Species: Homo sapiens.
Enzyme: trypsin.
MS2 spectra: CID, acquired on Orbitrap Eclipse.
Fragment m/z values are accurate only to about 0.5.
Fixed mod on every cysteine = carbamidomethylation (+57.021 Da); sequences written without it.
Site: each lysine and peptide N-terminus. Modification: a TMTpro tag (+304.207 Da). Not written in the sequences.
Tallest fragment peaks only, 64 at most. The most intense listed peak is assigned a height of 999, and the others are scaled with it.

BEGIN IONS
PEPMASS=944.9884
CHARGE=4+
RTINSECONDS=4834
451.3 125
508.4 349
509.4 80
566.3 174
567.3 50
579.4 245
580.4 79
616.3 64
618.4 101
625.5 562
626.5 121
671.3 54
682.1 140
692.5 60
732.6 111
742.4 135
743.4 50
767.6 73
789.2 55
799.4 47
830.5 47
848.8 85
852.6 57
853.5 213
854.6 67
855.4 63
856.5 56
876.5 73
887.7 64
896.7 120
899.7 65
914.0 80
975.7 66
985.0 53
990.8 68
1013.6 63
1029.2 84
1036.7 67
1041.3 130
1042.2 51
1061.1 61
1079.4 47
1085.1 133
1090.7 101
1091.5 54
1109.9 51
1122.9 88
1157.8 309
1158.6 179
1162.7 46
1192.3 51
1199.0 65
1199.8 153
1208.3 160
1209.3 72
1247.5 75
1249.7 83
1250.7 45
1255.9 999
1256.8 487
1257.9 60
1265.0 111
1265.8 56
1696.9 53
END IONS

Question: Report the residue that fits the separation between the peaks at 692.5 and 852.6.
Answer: The separation is 160.1, consistent with cysteine (C) with carbamidomethylation at residue mass 160.0.

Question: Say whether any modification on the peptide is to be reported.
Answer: No, nothing to report.

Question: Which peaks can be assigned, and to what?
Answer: y1 = 451.3, y2 = 508.4, y3 = 579.4, y4 = 692.5, y5 = 852.6, y9 = 1249.7, y9²⁺ = 625.5, y10²⁺ = 682.1, y11²⁺ = 732.6, y12²⁺ = 789.2, y14²⁺ = 896.7, y16²⁺ = 990.8, y17²⁺ = 1041.3, y18²⁺ = 1122.9, b2 = 566.3, b13 = 1696.9, b13²⁺ = 848.8, b19²⁺ = 1157.8, b20²⁺ = 1208.3, b4-H2O = 742.4, b5-NH3 = 830.5, b21-H2O²⁺ = 1255.9, b21²⁺ or y21²⁺ = 1265.0, y2+i = 509.4, b2+i = 567.3, y3+i = 580.4, y9+i = 1250.7

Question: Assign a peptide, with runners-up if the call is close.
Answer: NFPPSQDASGDLYTTSSQLTLPATQCLAGK
Confidence: 0.99
Also possible: -

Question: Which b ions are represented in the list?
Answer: b2, b13, b19 and b20.